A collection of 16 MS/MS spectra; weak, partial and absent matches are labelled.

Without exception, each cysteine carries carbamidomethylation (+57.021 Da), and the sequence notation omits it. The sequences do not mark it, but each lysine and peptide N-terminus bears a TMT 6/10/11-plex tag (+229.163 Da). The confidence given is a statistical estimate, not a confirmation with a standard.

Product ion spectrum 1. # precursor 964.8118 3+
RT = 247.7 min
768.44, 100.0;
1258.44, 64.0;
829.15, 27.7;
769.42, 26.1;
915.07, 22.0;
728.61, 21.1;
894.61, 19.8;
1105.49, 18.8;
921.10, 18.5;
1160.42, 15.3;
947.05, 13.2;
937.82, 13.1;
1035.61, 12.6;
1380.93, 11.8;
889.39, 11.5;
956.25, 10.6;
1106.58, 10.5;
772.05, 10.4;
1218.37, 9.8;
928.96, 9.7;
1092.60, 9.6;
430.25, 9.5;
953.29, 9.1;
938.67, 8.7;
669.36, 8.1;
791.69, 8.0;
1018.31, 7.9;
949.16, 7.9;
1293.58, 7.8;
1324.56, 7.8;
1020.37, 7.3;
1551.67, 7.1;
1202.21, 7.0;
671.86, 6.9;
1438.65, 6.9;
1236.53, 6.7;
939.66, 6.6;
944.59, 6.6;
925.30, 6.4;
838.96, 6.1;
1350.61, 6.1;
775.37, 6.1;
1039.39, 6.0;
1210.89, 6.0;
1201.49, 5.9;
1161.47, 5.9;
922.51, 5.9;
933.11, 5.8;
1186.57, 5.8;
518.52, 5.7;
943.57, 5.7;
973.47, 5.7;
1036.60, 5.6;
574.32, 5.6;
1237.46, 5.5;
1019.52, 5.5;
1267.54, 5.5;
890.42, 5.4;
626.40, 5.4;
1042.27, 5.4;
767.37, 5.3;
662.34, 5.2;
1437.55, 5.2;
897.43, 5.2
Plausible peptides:
  TVPAAVPGICFLSGGMSEEDATLNLN (high)
Peak assignments: b2 at 430.25, y5 at 574.32, b5 at 669.36, b12++ at 728.61, b6 at 768.44, b6 isotope at 769.42, b13++ at 772.05, b15++ at 829.15, y8 at 889.39, y8 isotope at 890.42, b16++ at 894.61, b8 at 922.51, b17-H2O++ at 928.96, b17++ at 937.82, y9 at 1018.31, b9 at 1035.61, b9 isotope at 1036.60, y10 at 1105.49, y10 isotope at 1106.58, b21++ at 1160.42, y11 at 1236.53, y11 isotope at 1237.46, b23-H2O++ at 1258.44, y12 at 1293.58, y13 at 1350.61, b25++ at 1380.93, y14 at 1437.55

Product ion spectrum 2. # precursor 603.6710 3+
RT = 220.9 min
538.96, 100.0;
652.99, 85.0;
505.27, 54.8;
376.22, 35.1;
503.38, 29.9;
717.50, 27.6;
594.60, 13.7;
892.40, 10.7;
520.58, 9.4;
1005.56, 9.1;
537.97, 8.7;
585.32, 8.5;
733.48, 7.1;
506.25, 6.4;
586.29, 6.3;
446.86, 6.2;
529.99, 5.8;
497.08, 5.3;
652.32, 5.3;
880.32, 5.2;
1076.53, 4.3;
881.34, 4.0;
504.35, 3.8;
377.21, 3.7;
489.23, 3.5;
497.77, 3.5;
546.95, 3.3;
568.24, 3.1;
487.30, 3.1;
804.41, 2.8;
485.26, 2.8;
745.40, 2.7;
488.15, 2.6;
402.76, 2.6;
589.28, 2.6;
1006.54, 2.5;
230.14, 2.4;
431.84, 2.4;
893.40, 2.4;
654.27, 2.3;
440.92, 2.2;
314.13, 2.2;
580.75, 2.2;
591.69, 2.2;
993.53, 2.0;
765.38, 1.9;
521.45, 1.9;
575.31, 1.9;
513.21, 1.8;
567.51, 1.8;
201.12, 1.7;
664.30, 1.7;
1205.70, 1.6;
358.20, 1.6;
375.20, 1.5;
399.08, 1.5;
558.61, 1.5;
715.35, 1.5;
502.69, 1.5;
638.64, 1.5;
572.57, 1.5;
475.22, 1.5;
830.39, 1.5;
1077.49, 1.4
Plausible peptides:
  DLTDAFLAEVEK (fairly high)
Peak assignments: y1 at 376.22, y1 isotope at 377.21, y5++ at 402.76, b6++ at 446.86, y2-H2O at 487.30, b7++ at 503.38, y2 at 505.27, y2 isotope at 506.25, b8++ at 538.96, y8++ at 568.24, b9-H2O++ at 594.60, b10++ at 652.99, b11++ at 717.50, y4 at 733.48, b5 at 745.40, y5 at 804.41, b6 at 892.40, b6 isotope at 893.40, b7 at 1005.56, b7 isotope at 1006.54, b8 at 1076.53, b8 isotope at 1077.49

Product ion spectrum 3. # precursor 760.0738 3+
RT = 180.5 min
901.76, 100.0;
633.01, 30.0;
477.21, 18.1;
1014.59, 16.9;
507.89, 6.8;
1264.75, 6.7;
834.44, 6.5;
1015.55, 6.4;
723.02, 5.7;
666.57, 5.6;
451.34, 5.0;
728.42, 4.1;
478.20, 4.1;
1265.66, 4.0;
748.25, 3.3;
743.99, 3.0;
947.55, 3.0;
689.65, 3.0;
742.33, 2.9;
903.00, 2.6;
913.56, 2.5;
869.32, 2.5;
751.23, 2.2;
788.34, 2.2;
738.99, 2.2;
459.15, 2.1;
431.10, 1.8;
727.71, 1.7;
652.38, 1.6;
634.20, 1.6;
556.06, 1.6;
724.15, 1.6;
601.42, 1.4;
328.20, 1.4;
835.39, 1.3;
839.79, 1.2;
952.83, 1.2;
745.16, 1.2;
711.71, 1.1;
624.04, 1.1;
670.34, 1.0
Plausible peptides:
  NSNENLLPGYLKPETM (high)
Peak assignments: y4-H2O at 459.15, y4 at 477.21, y4 isotope at 478.20, y9++ at 633.01, b10++ at 666.57, y10++ at 689.65, b11++ at 723.02, b5 at 788.34, y5 at 834.44, y5 isotope at 835.39, b12++ at 901.76, y6 at 947.55, b7 or b14++ at 1014.59, y9 at 1264.75, y9 isotope at 1265.66

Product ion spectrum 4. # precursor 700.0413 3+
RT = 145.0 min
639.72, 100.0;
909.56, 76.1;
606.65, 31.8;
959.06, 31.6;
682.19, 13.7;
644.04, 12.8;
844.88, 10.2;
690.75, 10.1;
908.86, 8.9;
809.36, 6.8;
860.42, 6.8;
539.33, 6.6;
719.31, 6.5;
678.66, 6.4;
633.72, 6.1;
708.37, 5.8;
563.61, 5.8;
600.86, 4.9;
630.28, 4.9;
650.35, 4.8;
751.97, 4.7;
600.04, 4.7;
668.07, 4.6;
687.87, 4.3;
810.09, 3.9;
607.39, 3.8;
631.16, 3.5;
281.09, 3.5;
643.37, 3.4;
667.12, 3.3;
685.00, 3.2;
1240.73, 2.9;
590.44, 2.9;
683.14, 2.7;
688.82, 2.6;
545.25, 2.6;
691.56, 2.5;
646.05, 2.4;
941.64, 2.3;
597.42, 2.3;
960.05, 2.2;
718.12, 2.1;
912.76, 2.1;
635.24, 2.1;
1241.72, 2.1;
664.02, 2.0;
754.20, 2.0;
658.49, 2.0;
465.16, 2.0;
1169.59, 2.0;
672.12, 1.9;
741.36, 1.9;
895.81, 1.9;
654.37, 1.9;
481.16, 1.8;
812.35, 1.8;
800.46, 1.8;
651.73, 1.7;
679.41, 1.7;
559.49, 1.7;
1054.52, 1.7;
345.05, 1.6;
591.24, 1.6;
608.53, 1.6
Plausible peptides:
  M[Oxidation]LTQPLKESDAEVY (high)
Peak assignments: y2 at 281.09, b7++ at 644.04, y10-NH3++ at 682.19, y10++ at 690.75, b8++ at 708.37, b4 at 719.31, b9++ at 751.97, b10++ at 809.36, y7 at 812.35, b11++ at 844.88, b12++ at 909.56, b13++ at 959.06, y8 at 1169.59

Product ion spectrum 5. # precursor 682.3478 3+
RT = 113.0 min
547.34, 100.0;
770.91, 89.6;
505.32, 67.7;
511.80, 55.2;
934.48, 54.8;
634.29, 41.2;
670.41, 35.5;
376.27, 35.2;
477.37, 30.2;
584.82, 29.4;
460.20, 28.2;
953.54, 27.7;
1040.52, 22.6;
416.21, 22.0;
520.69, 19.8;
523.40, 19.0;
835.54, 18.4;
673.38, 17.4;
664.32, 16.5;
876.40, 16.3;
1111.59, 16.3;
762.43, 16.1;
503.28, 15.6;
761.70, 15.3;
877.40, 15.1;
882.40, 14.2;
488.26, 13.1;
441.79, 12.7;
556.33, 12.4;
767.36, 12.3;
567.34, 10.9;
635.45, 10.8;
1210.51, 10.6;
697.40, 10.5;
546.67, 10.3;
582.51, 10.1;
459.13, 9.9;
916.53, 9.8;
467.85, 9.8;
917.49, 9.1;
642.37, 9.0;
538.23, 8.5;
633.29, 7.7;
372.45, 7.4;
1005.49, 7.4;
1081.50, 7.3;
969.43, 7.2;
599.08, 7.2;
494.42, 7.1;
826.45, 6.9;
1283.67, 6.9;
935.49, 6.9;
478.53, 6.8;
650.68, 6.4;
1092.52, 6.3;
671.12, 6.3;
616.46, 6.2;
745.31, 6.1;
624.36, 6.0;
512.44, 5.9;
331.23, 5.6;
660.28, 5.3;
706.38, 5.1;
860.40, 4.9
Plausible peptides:
  TEPPLN[Deamidated]ASAGDQEEK (fairly high)
Peak assignments: b1 at 331.23, y1 at 376.27, b6++ at 441.79, b2 at 460.20, y6++ at 467.85, b7++ at 477.37, y2-NH3 at 488.26, y7-H2O++ at 494.42, y7++ at 503.28, y2 at 505.32, b8-H2O++ at 511.80, b8++ at 520.69, y8++ at 546.67, b9++ at 556.33, y9++ at 582.51, b10++ at 584.82, y3-H2O at 616.46, b11-H2O++ at 633.29, y3 at 634.29, y3 isotope at 635.45, b11++ at 642.37, b12-H2O++ at 697.40, b12++ at 706.38, y4 at 762.43, b5 at 767.36, b13++ at 770.91, b14-H2O++ at 826.45, b14++ at 835.54, y5-NH3 at 860.40, y5 at 877.40, b6 at 882.40, y6-H2O at 916.53, y6 at 934.48, b7 at 953.54, y7 at 1005.49, b8 at 1040.52, y8 at 1092.52, b9 at 1111.59, b11 at 1283.67

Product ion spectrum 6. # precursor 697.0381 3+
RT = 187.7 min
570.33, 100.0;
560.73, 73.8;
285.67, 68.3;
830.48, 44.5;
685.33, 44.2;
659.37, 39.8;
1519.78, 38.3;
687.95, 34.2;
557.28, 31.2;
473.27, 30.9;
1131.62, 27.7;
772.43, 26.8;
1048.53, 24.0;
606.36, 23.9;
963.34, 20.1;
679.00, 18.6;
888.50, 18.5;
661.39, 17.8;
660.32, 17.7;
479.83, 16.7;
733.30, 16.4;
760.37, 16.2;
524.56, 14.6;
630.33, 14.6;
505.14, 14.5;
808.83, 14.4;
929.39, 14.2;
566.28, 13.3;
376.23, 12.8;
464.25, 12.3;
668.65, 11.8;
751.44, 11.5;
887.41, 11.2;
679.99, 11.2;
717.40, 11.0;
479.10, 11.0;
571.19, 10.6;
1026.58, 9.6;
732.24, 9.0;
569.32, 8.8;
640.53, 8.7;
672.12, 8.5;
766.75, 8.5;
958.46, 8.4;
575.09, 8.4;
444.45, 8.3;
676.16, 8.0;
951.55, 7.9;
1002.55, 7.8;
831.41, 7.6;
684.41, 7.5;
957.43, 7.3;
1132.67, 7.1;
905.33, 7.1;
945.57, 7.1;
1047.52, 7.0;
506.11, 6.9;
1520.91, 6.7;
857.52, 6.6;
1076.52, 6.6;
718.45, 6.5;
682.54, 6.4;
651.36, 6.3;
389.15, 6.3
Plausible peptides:
  TIICIN[Deamidated]GEWSDPPK (high)
Peak assignments: y3++ at 285.67, y1 at 376.23, y2 at 473.27, y6++ at 479.83, b3 or b8-H2O++ at 557.28, b8++ at 566.28, y3 at 570.33, y3 isotope at 571.19, y9++ at 630.33, b9++ at 659.37, y4 at 685.33, b4 at 717.40, b4 isotope at 718.45, b11-H2O++ at 751.44, b11++ at 760.37, y11++ at 766.75, y5 at 772.43, b12++ at 808.83, b5 at 830.48, b5 isotope at 831.41, b13++ at 857.52, b6 at 945.57, y6 at 958.46, b7 at 1002.55, b8 at 1131.62, b8 isotope at 1132.67, b11 at 1519.78, b11 isotope at 1520.91

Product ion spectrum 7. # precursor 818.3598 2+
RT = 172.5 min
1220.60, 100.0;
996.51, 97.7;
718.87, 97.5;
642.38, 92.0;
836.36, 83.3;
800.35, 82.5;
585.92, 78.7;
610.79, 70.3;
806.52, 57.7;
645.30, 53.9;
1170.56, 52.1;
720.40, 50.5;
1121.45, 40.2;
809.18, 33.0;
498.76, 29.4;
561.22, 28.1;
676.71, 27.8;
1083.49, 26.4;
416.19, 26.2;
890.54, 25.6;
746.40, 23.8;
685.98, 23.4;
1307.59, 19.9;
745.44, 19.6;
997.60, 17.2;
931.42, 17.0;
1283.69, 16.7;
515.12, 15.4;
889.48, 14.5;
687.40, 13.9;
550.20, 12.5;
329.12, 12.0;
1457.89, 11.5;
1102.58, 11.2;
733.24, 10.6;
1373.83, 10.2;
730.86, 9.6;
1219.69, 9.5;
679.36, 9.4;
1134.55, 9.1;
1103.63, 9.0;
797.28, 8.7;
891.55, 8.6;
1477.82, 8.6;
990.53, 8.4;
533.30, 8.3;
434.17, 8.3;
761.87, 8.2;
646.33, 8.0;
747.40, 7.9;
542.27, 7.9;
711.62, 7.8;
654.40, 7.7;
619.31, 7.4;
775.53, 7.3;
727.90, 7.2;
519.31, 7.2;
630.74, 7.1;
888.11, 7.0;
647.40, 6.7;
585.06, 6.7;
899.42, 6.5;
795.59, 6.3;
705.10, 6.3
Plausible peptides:
  QCTGCPGMVSFY (high)
Peak assignments: y2 at 329.12, y3 at 416.19, y4 at 515.12, b3 at 619.31, y5 at 646.33, y7 at 800.35, parent-H2O++ at 809.18, b5 at 836.36, b7 at 990.53, b8 at 1121.45, b9 at 1220.60, b10 at 1307.59

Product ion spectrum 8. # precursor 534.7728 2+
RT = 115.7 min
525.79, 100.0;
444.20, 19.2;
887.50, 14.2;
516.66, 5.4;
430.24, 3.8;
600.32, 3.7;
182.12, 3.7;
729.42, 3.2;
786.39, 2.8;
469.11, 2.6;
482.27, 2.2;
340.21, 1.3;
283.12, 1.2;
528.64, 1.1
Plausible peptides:
  ELQEGTY (high)
Peak assignments: y1 at 182.12, y2 at 283.12, y3 at 340.21, a2 at 444.20, y4 at 469.11, parent-H2O++ at 525.79, b3 at 600.32, b4 at 729.42, b5 at 786.39, b6 at 887.50

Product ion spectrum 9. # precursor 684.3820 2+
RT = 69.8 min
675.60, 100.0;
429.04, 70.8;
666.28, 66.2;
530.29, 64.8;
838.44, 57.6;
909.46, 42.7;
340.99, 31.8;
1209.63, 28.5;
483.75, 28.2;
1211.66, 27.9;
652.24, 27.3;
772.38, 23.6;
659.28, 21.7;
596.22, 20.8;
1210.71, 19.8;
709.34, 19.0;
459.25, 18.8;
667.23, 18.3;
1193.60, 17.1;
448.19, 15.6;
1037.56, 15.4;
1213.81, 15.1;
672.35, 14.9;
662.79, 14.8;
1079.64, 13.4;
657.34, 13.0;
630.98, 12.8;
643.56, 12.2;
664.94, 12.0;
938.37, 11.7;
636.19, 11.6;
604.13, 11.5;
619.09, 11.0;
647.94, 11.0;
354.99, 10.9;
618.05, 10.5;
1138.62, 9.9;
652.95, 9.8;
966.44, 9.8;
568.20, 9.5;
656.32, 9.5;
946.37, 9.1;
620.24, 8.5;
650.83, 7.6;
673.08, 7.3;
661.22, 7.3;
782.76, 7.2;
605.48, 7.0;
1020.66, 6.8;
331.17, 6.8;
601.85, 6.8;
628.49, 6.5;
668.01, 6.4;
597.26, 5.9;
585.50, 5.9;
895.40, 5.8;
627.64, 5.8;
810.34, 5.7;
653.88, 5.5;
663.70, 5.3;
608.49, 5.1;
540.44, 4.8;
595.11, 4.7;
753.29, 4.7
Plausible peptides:
  TQHIEGAINR (high)
Peak assignments: b1 at 331.17, b6++ at 448.19, b2 at 459.25, b7++ at 483.75, y5 at 530.29, b3 at 596.22, b3 isotope at 597.26, y6 at 659.28, parent-H2O++ at 675.60, b4 at 709.34, y7 at 772.38, b5 at 838.44, b6 at 895.40, y8 at 909.46, b7 at 966.44, y9 at 1037.56, b8 at 1079.64, b9 at 1193.60

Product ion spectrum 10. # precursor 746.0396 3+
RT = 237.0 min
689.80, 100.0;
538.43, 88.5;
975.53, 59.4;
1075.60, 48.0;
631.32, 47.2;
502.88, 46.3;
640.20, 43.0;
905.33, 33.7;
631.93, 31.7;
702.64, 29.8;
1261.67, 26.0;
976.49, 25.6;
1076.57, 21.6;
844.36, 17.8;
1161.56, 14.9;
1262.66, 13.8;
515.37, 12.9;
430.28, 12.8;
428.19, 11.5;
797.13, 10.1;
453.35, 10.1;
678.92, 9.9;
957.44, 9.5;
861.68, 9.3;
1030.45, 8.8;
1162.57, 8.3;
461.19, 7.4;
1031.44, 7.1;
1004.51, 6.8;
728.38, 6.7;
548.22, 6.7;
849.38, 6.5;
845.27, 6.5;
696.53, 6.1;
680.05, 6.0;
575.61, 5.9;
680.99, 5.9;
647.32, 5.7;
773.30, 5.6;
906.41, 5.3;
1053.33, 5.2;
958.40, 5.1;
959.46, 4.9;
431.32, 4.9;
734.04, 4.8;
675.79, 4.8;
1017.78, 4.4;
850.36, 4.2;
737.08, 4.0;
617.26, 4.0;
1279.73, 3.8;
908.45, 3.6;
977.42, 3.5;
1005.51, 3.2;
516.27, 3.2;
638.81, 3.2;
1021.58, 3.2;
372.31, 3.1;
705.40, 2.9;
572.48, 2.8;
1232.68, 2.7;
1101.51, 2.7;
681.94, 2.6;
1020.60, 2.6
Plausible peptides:
  AGFEAAEVAWPYAESPQAL (fairly high)
Peak assignments: y4 at 428.19, b7++ at 453.35, b8++ at 502.88, y5 at 515.37, y5 isotope at 516.27, b9++ at 538.43, b10++ at 631.32, b5 at 705.40, b13++ at 797.13, b14++ at 861.68, b15++ at 905.33, y9 at 975.53, y9 isotope at 976.49, b8 at 1004.51, b8 isotope at 1005.51, b9 at 1075.60, b9 isotope at 1076.57, y10 at 1161.56, y10 isotope at 1162.57, y11 at 1232.68, b10 at 1261.67, b10 isotope at 1262.66

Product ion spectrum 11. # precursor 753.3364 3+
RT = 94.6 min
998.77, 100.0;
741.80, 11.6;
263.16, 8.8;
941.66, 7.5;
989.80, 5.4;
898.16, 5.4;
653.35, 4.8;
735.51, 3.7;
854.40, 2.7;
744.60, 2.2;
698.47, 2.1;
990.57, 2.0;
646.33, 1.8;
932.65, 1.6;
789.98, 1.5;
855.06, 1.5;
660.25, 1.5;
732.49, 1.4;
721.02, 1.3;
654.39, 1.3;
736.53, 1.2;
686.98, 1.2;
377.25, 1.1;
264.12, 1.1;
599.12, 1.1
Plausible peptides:
  SNSETQTENSDRESSNPF (fairly high)
Peak assignments: y2 at 263.16, b13++ at 854.40, b14++ at 898.16, b15++ at 941.66, b16++ at 998.77

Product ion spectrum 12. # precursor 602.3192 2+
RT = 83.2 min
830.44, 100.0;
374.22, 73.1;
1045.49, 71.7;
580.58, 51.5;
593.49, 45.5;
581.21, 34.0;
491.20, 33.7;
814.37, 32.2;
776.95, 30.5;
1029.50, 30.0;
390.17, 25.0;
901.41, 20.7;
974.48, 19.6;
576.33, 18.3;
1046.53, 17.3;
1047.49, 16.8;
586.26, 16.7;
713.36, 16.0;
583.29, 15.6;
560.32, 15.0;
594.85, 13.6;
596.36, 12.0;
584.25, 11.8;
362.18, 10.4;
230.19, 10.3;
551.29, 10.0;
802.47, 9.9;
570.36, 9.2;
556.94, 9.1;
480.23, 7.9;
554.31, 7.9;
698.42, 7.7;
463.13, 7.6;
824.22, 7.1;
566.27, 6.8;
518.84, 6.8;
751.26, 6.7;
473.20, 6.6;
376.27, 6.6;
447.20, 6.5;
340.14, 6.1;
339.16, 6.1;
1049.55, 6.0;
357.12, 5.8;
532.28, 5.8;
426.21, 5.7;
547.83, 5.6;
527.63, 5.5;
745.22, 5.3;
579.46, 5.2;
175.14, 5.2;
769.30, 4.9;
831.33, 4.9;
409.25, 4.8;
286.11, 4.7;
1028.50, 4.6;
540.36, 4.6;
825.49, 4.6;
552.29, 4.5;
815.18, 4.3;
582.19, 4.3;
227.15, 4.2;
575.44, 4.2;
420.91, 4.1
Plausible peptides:
  CTLPEAQR (fairly high)
Peak assignments: y1 at 175.14, y2-NH3 at 286.11, a1 at 362.18, y3 at 374.22, b1 at 390.17, b2-H2O at 473.20, b2 at 491.20, a3 at 576.33, y5-NH3 at 583.29, b3-H2O at 586.26, parent-H2O++ at 593.49, y6 at 713.36, y7 at 814.37, y7 isotope at 815.18, b5 at 830.44, b5 isotope at 831.33, b6 at 901.41, b7 at 1029.50

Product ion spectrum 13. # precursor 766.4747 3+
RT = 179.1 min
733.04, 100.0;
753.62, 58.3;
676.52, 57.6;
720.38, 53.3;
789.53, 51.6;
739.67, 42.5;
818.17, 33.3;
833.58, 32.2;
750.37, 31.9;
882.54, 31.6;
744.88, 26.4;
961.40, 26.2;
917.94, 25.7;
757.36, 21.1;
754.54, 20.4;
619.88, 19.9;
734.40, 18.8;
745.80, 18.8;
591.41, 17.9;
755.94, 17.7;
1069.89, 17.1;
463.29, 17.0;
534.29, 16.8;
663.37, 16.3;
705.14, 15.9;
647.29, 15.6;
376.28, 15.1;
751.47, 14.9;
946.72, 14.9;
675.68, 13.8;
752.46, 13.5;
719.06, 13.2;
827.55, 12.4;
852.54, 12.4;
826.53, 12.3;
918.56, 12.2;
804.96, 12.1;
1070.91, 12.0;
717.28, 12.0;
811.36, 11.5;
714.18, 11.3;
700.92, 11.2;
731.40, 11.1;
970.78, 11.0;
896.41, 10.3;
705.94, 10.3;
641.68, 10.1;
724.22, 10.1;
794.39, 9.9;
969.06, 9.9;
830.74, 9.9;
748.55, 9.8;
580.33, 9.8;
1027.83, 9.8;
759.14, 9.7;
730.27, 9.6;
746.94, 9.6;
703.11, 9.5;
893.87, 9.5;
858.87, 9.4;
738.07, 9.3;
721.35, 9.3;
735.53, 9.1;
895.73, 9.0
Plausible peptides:
  KNPLGNVGLLIGEASK (high)
Peak assignments: y1 at 376.28, y2 at 463.29, y3 at 534.29, b7++ at 591.41, b8++ at 619.88, y4 at 663.37, b9++ at 676.52, y5 at 720.38, y5 isotope at 721.35, b10++ at 733.04, y13++ at 750.37, b11++ at 789.53, b12++ at 818.17, y6 at 833.58, b13++ at 882.54

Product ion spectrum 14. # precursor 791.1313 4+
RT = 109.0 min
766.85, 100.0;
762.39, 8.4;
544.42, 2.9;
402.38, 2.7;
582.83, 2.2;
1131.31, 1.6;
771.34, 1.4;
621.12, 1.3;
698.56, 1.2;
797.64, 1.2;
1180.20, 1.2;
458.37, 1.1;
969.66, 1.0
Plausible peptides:
  EGEEPTVYS[Phospho]DDEEPKDEAARK (very low)
  EGEEPT[Phospho]VYSDDEEPKDEAARK (very low)
  EGEEPTVY[Phospho]SDDEEPKDEAARK (very low)
The fragments leave the site open.
Peak assignments (best match): y5++ at 402.38, y10+++ at 544.42, y11+++ at 582.83, parent-H3PO4++++ at 766.85, b5 at 771.34

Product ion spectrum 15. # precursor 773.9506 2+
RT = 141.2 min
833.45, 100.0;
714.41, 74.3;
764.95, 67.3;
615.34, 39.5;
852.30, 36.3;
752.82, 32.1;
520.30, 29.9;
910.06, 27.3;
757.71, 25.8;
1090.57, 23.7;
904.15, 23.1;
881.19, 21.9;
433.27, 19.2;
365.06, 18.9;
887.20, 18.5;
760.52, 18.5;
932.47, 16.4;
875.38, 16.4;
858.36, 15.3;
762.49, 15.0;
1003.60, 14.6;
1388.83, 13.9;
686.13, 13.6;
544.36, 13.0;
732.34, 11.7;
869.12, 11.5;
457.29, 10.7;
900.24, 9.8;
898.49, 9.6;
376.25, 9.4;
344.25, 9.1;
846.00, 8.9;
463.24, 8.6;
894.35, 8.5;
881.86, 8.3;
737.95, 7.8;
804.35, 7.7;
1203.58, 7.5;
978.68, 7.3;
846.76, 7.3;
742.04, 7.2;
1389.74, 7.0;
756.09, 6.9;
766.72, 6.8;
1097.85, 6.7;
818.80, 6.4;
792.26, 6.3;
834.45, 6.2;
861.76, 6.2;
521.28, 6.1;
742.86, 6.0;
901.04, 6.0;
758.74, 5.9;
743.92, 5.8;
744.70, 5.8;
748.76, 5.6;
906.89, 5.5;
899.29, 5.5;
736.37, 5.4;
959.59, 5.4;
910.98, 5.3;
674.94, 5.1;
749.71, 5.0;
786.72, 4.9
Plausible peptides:
  NISAVPSWSK (high)
Peak assignments: b1 at 344.25, y1 at 376.25, b2 at 457.29, y2 at 463.24, b3 at 544.36, b4 at 615.34, b5 at 714.41, y4 at 736.37, parent-H2O++ at 764.95, y5 at 833.45, y5 isotope at 834.45, b7 at 898.49, y6 at 932.47, y7 at 1003.60, y8 at 1090.57, y9 at 1203.58

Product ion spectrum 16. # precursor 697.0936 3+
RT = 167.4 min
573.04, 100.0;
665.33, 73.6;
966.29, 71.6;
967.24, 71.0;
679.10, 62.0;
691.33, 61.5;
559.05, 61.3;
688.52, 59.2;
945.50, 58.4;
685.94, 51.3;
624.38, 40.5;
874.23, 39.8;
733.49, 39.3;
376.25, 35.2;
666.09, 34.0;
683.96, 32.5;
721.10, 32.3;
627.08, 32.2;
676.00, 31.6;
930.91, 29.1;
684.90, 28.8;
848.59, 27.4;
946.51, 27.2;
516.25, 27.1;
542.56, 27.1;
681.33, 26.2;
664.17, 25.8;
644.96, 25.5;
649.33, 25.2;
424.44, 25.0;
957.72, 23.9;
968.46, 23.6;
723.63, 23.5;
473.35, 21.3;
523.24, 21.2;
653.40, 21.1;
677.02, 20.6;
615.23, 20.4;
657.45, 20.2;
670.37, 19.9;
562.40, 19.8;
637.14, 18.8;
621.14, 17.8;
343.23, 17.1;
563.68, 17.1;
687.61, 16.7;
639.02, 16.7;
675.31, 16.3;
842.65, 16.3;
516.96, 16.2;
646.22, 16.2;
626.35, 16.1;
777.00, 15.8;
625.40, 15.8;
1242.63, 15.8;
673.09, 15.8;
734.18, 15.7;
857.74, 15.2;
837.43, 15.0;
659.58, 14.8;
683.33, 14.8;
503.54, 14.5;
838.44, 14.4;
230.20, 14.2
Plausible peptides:
  LFKPSLPAQSWK (high)
Peak assignments: b1 at 343.23, y1 at 376.25, b3++ at 424.44, b5++ at 516.25, y2 at 562.40, b6++ at 573.04, y3 at 649.33, parent-H2O+++ at 691.33, b9++ at 721.10, y5 or b11-H2O++ at 848.59, b11++ at 857.74, y11++ at 874.23, y6 at 945.50, y6 isotope at 946.51, y9 at 1242.63

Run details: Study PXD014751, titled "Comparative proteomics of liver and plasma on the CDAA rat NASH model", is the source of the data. The analysed material came from Rattus norvegicus. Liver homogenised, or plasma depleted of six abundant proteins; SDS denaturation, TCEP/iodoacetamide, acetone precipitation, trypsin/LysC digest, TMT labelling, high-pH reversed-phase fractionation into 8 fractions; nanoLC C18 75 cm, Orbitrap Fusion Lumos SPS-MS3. Conditions of this sample: strain: Han Wistar (RjHan:WI); time: 12 weeks on diet; diet: CDAA and CSAA animals mixed in one TMT plex. Digest: trypsin. Fragmentation by CID; spectra measured on Orbitrap Fusion Lumos. Fragment masses are of low resolution, good to about 0.5 m/z.